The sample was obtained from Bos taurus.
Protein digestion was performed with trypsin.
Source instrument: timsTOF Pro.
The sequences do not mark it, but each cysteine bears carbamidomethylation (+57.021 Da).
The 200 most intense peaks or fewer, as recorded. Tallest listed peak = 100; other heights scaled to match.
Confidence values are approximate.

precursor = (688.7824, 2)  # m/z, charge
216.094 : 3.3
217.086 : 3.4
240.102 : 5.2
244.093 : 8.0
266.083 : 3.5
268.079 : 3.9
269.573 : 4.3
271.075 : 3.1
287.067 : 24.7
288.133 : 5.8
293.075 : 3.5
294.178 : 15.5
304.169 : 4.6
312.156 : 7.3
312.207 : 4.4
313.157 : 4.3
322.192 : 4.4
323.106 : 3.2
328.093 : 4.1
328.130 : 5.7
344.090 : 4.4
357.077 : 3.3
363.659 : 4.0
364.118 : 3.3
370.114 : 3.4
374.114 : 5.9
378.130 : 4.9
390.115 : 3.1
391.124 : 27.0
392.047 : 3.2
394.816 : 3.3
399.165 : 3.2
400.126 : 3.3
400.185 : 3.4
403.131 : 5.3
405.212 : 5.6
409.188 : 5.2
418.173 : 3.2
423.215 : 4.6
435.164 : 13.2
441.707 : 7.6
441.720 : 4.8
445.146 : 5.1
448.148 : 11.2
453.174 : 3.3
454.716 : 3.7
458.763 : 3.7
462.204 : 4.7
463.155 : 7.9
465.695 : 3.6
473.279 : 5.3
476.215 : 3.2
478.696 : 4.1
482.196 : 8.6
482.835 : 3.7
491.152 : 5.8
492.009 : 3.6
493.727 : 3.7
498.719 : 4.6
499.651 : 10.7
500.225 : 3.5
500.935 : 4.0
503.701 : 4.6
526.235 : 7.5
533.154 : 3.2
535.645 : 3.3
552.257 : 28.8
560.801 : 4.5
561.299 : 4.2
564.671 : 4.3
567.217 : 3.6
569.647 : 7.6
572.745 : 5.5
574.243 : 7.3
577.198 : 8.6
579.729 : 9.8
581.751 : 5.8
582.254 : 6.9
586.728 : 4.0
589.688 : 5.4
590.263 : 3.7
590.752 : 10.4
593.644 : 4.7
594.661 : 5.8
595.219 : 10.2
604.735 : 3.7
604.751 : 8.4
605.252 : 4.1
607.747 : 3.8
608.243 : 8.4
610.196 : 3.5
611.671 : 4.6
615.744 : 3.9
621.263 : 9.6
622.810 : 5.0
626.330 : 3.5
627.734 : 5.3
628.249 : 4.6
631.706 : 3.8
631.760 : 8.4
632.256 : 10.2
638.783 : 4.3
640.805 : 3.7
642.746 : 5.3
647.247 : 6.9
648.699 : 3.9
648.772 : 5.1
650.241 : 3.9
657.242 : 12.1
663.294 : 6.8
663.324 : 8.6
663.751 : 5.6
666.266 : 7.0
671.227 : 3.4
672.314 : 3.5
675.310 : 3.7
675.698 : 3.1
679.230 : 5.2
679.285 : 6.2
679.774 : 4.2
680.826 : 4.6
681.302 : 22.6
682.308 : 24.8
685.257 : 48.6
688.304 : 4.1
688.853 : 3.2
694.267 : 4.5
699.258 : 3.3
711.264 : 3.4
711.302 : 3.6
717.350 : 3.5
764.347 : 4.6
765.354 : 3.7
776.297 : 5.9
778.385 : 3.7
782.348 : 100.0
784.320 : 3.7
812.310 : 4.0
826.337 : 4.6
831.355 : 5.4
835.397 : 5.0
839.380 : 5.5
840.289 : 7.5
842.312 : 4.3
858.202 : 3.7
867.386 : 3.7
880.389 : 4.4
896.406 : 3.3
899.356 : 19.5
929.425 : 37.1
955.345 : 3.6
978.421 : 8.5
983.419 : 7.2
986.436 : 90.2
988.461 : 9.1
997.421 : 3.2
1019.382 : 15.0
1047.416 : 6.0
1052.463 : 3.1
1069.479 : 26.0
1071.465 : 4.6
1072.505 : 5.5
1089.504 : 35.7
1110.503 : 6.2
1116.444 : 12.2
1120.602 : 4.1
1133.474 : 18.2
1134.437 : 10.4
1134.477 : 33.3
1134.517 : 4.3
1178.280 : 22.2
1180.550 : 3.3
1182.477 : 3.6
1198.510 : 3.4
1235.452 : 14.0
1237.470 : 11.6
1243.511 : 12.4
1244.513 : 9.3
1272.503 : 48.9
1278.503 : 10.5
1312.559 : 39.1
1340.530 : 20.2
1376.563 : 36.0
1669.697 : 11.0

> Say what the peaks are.
- y2 +FK, 294.178
- y3 +E, 423.215
- y4 +E, 552.257
- y5 +E, 681.302
- y6 +T, 782.348
- y7 +F, 929.425
- y8 +G, 986.436
- y8++, 493.727
- y9 +M(ox), 1133.474
- y10++ +E, 631.760
- b2 +NE, 244.093
- b3 +M(ox), 391.124
- b4 +G, 448.148
- b5 +F, 595.219
- y3-H2O, 405.212
- y5-H2O, 663.294
- y6-H2O, 764.347
- y9-CH4SO, 1069.479
- y9-NH3, 1116.444
- y10-CH4SO, 1198.510
- b5-H2O, 577.198
- b6-NH3, 679.230
- b9-CH4SO, 1019.382
- a2, 216.094
- a5, 567.217
- precursor-H2O++, 679.774
- precursor, 1376.563
- int. M(ox)GFT, 453.174
- y6-H2O M+1, 765.354

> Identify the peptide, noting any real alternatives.
NEM(ox)GFTEEEFK - confident, 99%